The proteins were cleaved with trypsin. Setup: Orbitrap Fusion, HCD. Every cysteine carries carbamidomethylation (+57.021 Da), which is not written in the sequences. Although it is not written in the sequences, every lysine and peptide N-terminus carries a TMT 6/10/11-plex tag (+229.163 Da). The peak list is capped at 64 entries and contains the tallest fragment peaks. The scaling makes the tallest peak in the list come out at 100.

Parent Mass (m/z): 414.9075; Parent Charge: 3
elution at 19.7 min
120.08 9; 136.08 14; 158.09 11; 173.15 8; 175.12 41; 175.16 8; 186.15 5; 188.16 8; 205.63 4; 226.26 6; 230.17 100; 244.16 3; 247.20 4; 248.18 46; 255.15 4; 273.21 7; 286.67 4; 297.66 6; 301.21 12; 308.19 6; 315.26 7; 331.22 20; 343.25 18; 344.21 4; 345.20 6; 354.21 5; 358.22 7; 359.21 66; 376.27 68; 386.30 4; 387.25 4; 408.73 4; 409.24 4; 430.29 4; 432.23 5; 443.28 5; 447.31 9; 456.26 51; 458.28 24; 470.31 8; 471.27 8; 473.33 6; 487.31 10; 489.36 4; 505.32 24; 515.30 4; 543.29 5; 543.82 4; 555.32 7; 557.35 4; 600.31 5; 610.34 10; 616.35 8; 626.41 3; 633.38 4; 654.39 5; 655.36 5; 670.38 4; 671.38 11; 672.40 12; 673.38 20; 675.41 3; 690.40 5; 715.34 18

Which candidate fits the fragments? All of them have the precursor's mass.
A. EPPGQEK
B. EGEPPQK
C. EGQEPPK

A, that is, EPPGQEK. Matched b and y ions per candidate: 7 for A, 2 for B and 3 for C.

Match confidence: 98%
Explained peaks: 230.17: whole tag | 376.27: y1 | 359.21: b1 | 456.26: b2 | 505.32: y2 | 331.22: a1 | 672.40: y4-H2O | 487.31: y2-H2O | 610.34: b4 | 616.35: y3-NH3 | 308.19: y3-H2O^2 | 690.40: y4 | 633.38: y3 | 244.16: y2-H2O^2